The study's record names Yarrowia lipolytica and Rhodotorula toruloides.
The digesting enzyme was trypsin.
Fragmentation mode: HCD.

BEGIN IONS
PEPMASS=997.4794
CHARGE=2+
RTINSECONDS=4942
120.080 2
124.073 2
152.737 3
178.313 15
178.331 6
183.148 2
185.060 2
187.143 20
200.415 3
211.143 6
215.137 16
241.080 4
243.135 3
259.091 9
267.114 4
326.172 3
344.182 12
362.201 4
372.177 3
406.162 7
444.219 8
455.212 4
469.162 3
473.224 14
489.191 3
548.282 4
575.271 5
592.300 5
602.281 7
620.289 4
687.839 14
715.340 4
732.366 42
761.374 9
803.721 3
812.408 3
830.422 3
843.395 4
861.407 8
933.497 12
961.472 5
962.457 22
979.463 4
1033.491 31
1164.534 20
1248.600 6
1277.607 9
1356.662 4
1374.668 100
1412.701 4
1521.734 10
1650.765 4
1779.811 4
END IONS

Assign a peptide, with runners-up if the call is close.
TLEEFPLMATEPSWNTK (prob. 99%)

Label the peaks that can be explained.
362.201 [y3+], 548.282 [y4+], 732.366 [y6+], 861.407 [y7+], 962.457 [y8+], 1033.491 [y9+], 1164.534 [y10+], 1277.607 [y11+], 1374.668 [y12+], 687.839 [y12++], 1521.734 [y13+], 761.374 [y13++], 1650.765 [y14+], 1779.811 [y15+], 215.137 [b2+], 344.182 [b3+], 473.224 [b4+], 620.289 [b5+], 830.422 [b7+], 961.472 [b8+], 715.340 [y6-NH3+], 843.395 [y7-H2O+], 1356.662 [y12-H2O+], 326.172 [b3-H2O+], 455.212 [b4-H2O+], 602.281 [b5-H2O+], 812.408 [b7-H2O+], 187.143 [a2+], 592.300 [a5+], 183.148 [int PL-CO], 211.143 [int PL], 241.080 [int EE-H2O], 243.135 [int LE], 259.091 [int EE], 372.177 [int LEE], 406.162 [int EEF], 120.080 [F immonium]

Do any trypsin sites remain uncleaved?
None.

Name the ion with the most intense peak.
The peak at m/z 1374.668 comes from y12+, that is, the last 12 residues (PLMATEPSWNTK), charge 1+.

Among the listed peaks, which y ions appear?
y3, y4, y6, y7, y8, y9, y10, y11, y12, y13, y14 and y15.

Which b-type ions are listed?
b2, b3, b4, b5, b7 and b8.